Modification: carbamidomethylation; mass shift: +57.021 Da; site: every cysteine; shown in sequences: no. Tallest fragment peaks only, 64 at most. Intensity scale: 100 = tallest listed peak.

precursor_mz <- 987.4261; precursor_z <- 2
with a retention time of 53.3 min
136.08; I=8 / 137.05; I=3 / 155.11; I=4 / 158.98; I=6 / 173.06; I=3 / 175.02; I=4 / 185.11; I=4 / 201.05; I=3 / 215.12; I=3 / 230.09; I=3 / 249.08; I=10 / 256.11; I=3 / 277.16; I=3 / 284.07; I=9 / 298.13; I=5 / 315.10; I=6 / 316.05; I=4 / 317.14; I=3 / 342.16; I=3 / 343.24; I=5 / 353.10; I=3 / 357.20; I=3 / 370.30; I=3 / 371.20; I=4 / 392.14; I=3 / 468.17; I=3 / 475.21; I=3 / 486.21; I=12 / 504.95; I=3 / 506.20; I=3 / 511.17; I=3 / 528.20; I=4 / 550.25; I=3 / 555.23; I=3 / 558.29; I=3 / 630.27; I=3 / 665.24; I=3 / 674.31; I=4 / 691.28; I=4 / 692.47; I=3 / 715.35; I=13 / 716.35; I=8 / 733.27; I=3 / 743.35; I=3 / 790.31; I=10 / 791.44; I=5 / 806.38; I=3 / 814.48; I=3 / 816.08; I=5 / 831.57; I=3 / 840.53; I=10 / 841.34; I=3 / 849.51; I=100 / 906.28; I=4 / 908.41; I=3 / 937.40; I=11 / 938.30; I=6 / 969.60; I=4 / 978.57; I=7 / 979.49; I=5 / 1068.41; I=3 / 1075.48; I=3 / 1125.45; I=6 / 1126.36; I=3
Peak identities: 175.02 (y_1 +R), 475.21 (y_3 +NW), 733.27 (y_6 +GNS), 790.31 (y_7 +G), 937.40 (y_8 +F), 1068.41 (y_9 +M), 1125.45 (y_10 +G), 849.51 (y_16++), 277.16 (b_2 +YL), 906.28 (b_9), 343.24 (y_2-H2O), 715.35 (y_6-H2O), 840.53 (y_16-H2O++), 249.08 (a_2), 158.98 (imm. W), 791.44 (y_7 M+1), 938.30 (y_8 M+1), 1126.36 (y_10 M+1)
Peptide: YLPGESDSGMFGGNSNWR
ID confidence: 90%
Modifications: none
Calculated monoisotopic mass: 1972.8374 Da
Precursor mass error: +0.1 ppm
Share of listed intensity explained: 53%
Bonds covered: 8 of 17
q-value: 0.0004
Protein: Uncharacterized protein YMR196W (YMR196W, Q04336)
Protein positions: 809-826
Taxon: Saccharomyces cerevisiae
Order taken from the database: Y1-L2, P3-S8, G13-S15, N16-W17

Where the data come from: In terms of species, the sample is from Saccharomyces cerevisiae. Recorded for this sample: material: chromatin fraction. Enzymatic digestion was performed using trypsin. Data were collected with HCD fragmentation on Orbitrap Fusion. The fragment scans are low resolution (about ±0.5 m/z).